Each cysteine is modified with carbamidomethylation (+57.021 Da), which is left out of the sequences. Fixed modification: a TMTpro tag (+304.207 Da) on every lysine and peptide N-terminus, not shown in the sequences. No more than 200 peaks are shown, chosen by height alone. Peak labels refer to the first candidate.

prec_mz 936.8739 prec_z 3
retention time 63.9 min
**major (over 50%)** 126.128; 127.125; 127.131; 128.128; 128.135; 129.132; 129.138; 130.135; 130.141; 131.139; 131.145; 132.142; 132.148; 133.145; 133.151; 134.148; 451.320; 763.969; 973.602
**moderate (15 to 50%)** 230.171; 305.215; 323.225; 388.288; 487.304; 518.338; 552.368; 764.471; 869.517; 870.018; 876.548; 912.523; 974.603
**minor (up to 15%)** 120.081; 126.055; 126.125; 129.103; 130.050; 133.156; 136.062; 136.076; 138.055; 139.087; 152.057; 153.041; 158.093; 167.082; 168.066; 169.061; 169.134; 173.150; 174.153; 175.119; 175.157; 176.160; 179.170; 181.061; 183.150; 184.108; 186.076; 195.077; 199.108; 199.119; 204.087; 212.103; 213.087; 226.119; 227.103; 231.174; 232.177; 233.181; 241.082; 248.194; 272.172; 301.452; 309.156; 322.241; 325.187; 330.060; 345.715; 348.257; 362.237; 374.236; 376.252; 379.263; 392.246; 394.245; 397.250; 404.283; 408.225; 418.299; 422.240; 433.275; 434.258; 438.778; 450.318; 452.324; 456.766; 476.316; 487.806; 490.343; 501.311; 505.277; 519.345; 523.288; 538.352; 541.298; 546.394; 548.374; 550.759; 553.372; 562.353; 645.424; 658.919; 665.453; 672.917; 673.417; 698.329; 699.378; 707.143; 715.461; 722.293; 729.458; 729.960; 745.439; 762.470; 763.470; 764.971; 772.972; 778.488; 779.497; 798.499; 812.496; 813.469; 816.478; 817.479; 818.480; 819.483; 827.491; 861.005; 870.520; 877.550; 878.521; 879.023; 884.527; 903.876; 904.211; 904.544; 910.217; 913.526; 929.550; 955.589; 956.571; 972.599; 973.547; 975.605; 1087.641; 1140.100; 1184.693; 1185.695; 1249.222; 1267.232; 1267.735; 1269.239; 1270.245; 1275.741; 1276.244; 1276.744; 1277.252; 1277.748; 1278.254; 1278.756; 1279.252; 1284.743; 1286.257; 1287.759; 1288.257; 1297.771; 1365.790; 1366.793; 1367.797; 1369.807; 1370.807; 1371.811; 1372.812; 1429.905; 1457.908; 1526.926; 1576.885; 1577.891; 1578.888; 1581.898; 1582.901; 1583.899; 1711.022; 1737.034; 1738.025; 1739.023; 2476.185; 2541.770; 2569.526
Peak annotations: 451.320 = y1, 552.368 = y2, 665.453 = y3, 779.497 = y4, 876.548 = y5, 438.778 = y5^2+, 973.602 = y6, 487.304 = y6^2+, 1087.641 = y7, 1184.693 = y8, 362.237 = b1, 518.338 = b2, 392.246 = b5^2+, 912.523 = b6, 456.766 = b6^2+, 672.917 = b7^2+, 1457.908 = b8, 729.458 = b8^2+, 762.470 = y4-NH3, 955.589 = y6-H2O, 956.571 = y6-NH3, 1366.793 = y10-H3PO4, 501.311 = b2-NH3, 1526.926 = b9-H3PO4, 763.969 = b9-H3PO4^2+, 812.496 = b10-H3PO4^2+, 1738.025 = b11-H3PO4, 869.517 = b11-H3PO4^2+, 490.343 = a2, 884.527 = a6, 904.211 = p-H3PO4^3+, 184.108 = int. PN-CO, 212.103 = int. PN, 309.156 = int. PNP, 325.187 = int. PNL, 422.240 = int. PPNL, 523.288 = int. PPNLT, 546.394 = int. KL, 562.353 = int. EK, 827.491 = int. PPAEK, 305.215 = tag ion, 126.125 = reporter, 126.128 = reporter, 127.125 = reporter, 127.131 = reporter, 128.128 = reporter, 128.135 = reporter, 129.132 = reporter, 129.138 = reporter, 130.135 = reporter, 130.141 = reporter, 131.139 = reporter, 131.145 = reporter, 132.142 = reporter, 132.148 = reporter, 133.145 = reporter, 133.151 = reporter, 133.156 = reporter, 134.148 = reporter, 452.324 = y1 13C, 487.806 = y6^2+ 13C, 519.345 = b2 13C, 553.372 = y2 13C, 673.417 = b7^2+ 13C, 729.960 = b8^2+ 13C, 764.471 = b9-H3PO4^2+ 13C, 764.971 = b9-H3PO4^2+ 13C2, 870.018 = b11-H3PO4^2+ 13C, 870.520 = b11-H3PO4^2+ 13C2, 877.550 = y5 13C, 904.544 = p-H3PO4^3+ 13C, 913.526 = b6 13C, 974.603 = y6 13C, 975.605 = y6 13C2, 1185.695 = y8 13C, 1367.797 = y10-H3PO4 13C, 1739.023 = b11-H3PO4 13C
Proposed sequence: GRPPAEKLS[+79.9663]PNPPNLTK, 0.99
PTMs: phosphorylation on S9; Molecular formula: C104[13C]21H210N27[15N]6O36P; Explained intensity: 76%; Bonds covered: 14 of 16; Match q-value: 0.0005; Protein match: SWI/SNF-related matrix-associated actin-dependent regulator of chromatin subfamily A member 4 (Smarca4, Q3TKT4); Order taken from the database: P3-A5

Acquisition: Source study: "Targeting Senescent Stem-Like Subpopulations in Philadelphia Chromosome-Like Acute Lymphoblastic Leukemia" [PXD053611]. organism=Mus musculus. Proteins were digested with trypsin. Acquisition: HCD on Q Exactive HF.